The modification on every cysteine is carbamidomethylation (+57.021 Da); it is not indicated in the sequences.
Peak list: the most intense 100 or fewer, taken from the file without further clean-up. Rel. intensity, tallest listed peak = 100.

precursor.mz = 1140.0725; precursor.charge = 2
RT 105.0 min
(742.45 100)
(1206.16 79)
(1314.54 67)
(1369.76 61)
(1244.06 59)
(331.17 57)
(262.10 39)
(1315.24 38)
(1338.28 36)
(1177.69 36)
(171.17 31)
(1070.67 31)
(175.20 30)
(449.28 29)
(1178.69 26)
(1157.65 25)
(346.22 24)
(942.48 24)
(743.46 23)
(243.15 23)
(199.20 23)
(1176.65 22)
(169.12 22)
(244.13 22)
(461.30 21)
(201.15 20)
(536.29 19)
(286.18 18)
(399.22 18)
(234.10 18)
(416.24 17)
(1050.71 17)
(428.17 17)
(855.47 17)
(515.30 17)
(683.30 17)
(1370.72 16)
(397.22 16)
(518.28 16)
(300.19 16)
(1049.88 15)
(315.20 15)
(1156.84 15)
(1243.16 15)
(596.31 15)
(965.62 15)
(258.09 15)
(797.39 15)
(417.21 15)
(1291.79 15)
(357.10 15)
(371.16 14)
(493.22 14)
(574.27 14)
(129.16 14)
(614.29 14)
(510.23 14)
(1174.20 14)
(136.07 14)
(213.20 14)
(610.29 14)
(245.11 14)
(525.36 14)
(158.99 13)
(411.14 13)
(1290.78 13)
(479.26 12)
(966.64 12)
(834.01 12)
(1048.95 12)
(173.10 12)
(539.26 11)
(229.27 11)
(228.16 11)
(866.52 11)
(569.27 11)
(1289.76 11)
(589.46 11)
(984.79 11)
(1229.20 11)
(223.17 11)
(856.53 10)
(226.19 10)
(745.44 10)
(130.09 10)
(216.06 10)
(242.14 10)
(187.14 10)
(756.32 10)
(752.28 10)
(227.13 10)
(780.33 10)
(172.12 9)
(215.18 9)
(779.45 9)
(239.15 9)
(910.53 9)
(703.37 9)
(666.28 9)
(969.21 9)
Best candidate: NFSYGLDLPAMGASLPALDAGAK (near certain)
Modified residues: none
Calculated mass: 2278.1304 Da
Intensity explained: 29%
Backbone bonds with an ion: 11 of 22
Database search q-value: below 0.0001
Taxon: Mycolicibacterium smegmatis
Measured neutral mass: 2278.130 Da
Marked peaks:
  346.22 y4+
  461.30 y5+
  574.27 y6+
  742.45 y8+
  855.47 y9+
  942.48 y10+
  1070.67 y12+
  1369.76 y15+
  262.10 b2+
  569.27 b5+
  797.39 b7+
  910.53 b8+
  129.16 y1-H2O+
  201.15 y2-NH3+
  331.17 b3-H2O+
  779.45 b7-H2O+
  780.33 b7-NH3+
  234.10 a2+
  136.07 immonium Y
  743.46 y8+ isotope
  856.53 y9+ isotope
  1370.72 y15+ isotope

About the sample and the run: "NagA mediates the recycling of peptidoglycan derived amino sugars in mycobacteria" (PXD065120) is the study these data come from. The specimen is from Mycolicibacterium smegmatis. The sample: material: whole cells; medium: Middlebrook 7H9; time: mid-exponential phase (OD600 0.8); genotype: wild type. The digesting enzyme was trypsin. The spectra were recorded on Orbitrap Fusion. Fragment m/z values are accurate only to about 0.5.